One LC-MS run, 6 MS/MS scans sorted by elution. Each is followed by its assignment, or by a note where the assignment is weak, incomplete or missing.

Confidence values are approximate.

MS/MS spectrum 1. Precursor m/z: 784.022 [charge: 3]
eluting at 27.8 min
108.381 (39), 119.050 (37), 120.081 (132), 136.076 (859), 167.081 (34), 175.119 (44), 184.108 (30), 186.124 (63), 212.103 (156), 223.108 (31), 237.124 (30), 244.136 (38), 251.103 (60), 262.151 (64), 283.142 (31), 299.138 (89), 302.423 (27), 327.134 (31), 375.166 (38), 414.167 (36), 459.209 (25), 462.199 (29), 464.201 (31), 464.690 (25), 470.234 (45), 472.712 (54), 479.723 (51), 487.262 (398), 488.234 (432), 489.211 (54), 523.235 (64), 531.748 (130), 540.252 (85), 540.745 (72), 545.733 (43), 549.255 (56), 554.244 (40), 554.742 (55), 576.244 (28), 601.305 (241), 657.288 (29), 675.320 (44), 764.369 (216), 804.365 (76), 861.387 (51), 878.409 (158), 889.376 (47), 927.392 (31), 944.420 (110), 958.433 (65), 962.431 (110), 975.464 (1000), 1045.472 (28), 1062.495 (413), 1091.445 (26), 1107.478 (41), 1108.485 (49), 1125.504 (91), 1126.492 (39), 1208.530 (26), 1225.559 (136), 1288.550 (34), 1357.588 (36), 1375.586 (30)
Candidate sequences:
1) FNK[Carbamidomethyl]NNEGTYYSPNYNPQSR: toss-up, 60%
2) [Carbamidomethyl]-FNKNNEGTYYSPNYNPQSR: long shot, 5%
Fragment matches (first sequence):
175.119 → y1
262.151 → y2
487.262 → y4
244.136 → y4++
601.305 → y5
764.369 → y6
878.409 → y7
975.464 → y8
488.234 → y8++
1062.495 → y9
531.748 → y9++
1225.559 → y10
675.320 → b5
804.365 → b6
861.387 → b7
962.431 → b8
1125.504 → b9
1288.550 → b10
1375.586 → b11
470.234 → y4-NH3
958.433 → y8-NH3
479.723 → y8-NH3++
1045.472 → y9-NH3
523.235 → y9-NH3++
1208.530 → y10-NH3
944.420 → b8-H2O
472.712 → b8-H2O++
1107.478 → b9-H2O
554.244 → b9-H2O++
554.742 → b9-NH3++
1357.588 → b11-H2O
184.108 → int. PN-CO
212.103 → int. PN
223.108 → int. YS-CO
251.103 → int. YS
299.138 → int. YY-CO
327.134 → int. YY
375.166 → int. PNY
414.167 → int. YYS
462.199 → int. YSPN
489.211 → int. PNYN
120.081 → immonium F
136.076 → immonium Y
1108.485 → b9-H2O isotope

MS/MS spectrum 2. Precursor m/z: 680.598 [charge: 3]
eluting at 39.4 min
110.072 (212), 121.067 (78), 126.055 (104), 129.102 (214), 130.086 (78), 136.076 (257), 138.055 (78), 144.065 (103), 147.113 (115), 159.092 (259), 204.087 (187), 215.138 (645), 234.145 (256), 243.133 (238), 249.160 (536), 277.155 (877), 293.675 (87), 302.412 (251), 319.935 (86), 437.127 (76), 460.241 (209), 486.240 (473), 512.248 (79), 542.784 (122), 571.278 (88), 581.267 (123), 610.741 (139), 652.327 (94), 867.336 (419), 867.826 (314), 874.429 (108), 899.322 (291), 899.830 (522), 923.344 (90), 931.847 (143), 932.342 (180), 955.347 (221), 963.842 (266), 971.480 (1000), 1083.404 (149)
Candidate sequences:
1) IEGDEEM[Oxidation]HC[Carbamidomethyl]SD[Dehydrated]DGFWSK: long shot, 15%
2) IEGDEEM[Oxidation]HC[Carbamidomethyl]SDD[Dehydrated]GFWSK: long shot, 15%
3) IEGDEEM[Oxidation]HC[Carbamidomethyl]S[Dehydrated]DDGFWSK: long shot, 10%
Fragment matches (first sequence):
147.113 → y1
234.145 → y2
1083.404 → y9
610.741 → y10++
899.322 → y15++
963.842 → y16++
243.133 → b2
129.102 → y1-H2O
130.086 → y1-NH3
931.847 → y16-CH4SO++
955.347 → y16-NH3++
215.138 → a2
110.072 → immonium H
159.092 → immonium W
899.830 → y15++ isotope
932.342 → y16-CH4SO++ isotope

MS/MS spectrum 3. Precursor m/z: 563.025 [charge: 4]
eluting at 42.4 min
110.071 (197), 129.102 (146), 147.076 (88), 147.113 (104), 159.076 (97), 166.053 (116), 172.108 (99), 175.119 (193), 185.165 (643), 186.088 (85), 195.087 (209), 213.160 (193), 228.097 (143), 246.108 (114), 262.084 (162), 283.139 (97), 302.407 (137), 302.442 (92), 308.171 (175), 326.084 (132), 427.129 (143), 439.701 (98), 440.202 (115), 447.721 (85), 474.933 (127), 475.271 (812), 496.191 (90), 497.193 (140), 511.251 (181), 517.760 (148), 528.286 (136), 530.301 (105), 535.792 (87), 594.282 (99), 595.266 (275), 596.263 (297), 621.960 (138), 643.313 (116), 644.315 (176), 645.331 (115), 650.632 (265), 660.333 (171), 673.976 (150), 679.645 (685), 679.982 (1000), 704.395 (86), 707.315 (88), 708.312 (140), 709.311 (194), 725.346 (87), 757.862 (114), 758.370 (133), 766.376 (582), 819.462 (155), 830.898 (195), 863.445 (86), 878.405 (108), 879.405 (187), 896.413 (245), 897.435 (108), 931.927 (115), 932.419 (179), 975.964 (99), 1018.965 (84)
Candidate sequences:
1) IVSSAMEPDREYH[Carbamidomethyl]FGQAVR: likely, 65%
Fragment matches:
175.119 → y1
530.301 → y5
517.760 → y8++
660.333 → y10++
766.376 → y12++
511.251 → y12+++
830.898 → y13++
896.413 → y14++
931.927 → y15++
650.632 → y16+++
1018.965 → y17++
679.645 → y17+++
213.160 → b2
757.862 → y12-NH3++
185.165 → a2
228.097 → int. SSA-H2O
246.108 → int. SSA
110.071 → immonium H
679.982 → y17+++ isotope
758.370 → y12-NH3++ isotope

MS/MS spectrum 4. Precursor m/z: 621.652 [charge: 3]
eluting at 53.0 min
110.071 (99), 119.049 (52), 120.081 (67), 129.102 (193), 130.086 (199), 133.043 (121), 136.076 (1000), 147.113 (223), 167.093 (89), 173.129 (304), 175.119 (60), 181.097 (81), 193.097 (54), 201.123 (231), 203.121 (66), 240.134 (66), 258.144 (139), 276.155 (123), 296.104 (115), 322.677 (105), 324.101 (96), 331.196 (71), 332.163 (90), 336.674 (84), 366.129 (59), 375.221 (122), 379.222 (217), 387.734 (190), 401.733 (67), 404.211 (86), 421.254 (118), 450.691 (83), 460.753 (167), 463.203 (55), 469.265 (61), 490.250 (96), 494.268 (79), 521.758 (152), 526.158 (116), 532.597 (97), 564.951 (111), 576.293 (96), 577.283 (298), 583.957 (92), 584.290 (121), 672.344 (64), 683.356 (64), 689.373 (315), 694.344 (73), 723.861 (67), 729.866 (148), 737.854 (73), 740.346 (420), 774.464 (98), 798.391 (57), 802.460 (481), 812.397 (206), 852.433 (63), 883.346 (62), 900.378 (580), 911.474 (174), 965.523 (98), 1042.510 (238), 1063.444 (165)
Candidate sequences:
1) LGPHAGDVEGH[Carbamidomethyl]LSFLEK: long shot, 35%
Fragment matches:
147.113 → y1
276.155 → y2
494.268 → y8++
694.344 → y12++
729.866 → y13++
798.391 → y14++
532.597 → y14+++
564.951 → y15+++
583.957 → y16+++
737.854 → b14++
129.102 → y1-H2O
130.086 → y1-NH3
258.144 → y2-H2O
110.071 → immonium H
120.081 → immonium F
584.290 → y16+++ isotope

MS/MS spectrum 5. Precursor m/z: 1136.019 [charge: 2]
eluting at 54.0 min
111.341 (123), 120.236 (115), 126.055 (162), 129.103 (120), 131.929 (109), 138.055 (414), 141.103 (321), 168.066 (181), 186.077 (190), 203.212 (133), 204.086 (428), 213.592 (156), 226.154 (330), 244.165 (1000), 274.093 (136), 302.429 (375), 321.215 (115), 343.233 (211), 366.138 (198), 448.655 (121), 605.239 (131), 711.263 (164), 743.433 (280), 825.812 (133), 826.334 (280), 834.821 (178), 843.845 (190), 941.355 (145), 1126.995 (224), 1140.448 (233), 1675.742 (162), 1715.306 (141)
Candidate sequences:
1) K[Carbamidomethyl]C[Carbamidomethyl]SYTEDAQC[Carbamidomethyl]IDGTIEVPK: long shot, 20%
2) KC[Carbamidomethyl]SYTE[Carbamidomethyl]DAQC[Carbamidomethyl]IDGTIEVPK: long shot, 15%
Fragment matches (first sequence):
244.165 → y2
343.233 → y3
743.433 → y7
826.334 → b6
941.355 → b7
1140.448 → b9
843.845 → b14++
129.103 → y1-H2O
226.154 → y2-H2O
834.821 → b14-H2O++
1126.995 → precursor-H2O++

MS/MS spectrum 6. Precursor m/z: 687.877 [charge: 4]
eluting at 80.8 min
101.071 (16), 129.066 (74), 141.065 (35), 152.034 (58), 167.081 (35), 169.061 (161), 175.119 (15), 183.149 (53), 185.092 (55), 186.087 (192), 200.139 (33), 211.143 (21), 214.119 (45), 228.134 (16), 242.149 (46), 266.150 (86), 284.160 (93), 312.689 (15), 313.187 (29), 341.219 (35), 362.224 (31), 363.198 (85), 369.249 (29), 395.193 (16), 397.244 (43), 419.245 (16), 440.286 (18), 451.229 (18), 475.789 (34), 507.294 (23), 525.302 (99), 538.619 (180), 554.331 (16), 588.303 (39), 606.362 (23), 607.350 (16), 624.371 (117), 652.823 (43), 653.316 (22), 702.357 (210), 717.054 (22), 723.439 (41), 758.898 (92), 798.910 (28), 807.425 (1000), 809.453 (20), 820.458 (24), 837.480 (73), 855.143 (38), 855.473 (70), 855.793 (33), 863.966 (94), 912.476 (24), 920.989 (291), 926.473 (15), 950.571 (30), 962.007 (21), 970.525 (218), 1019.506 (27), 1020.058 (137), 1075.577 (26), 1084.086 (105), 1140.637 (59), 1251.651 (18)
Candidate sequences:
1) GQPSVLQVVNLPIVERPVC[Carbamidomethyl]K[Carbamidomethyl]DSTR: likely, 65%
2) GQPSVLQVVNLPIVERPVC[Carbamidomethyl]KD[Carbamidomethyl]STR: long shot, 5%
Fragment matches (first sequence):
175.119 → y1
363.198 → y3
588.303 → y9++
652.823 → y10++
702.357 → y11++
758.898 → y12++
807.425 → y13++
538.619 → y13+++
863.966 → y14++
920.989 → y15++
970.525 → y16++
1020.058 → y17++
1084.086 → y18++
1140.637 → y19++
855.143 → y22+++
186.087 → b2
809.453 → b8
798.910 → y13-NH3++
912.476 → y15-NH3++
962.007 → y16-NH3++
1075.577 → y18-NH3++
169.061 → b2-NH3
451.229 → b5-H2O
167.081 → int. PS-H2O
183.149 → int. LP-CO
185.092 → int. PS
200.139 → int. QV-CO
211.143 → int. LP
214.119 → int. VN
228.134 → int. QV
242.149 → int. LQ
266.150 → int. PSV-H2O
284.160 → int. PSV
313.187 → int. VVN
341.219 → int. VLQ
397.244 → int. PSVL
440.286 → int. VLQV
525.302 → int. PSVLQ
624.371 → int. PSVLQV
101.071 → immonium Q
855.473 → y22+++ isotope

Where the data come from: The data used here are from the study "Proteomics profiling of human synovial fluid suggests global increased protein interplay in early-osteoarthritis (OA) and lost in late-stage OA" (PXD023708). Sampled organism(s): Homo sapiens. The study profiles the synovial fluid proteome of patients with late-stage knee osteoarthritis (arthroplasty), early knee osteoarthritis (arthroscopy for degenerative meniscal tear) and deceased controls without knee osteoarthritis. It examines differential expression and protein co-expression across the groups. Samples were measured mainly by data-independent acquisition, with some data-dependent runs. Experimental condition: material: synovial fluid; clinical group: knee osteoarthritis. Protein cleavage by trypsin. How were the spectra acquired? On Q Exactive HF-X, using HCD.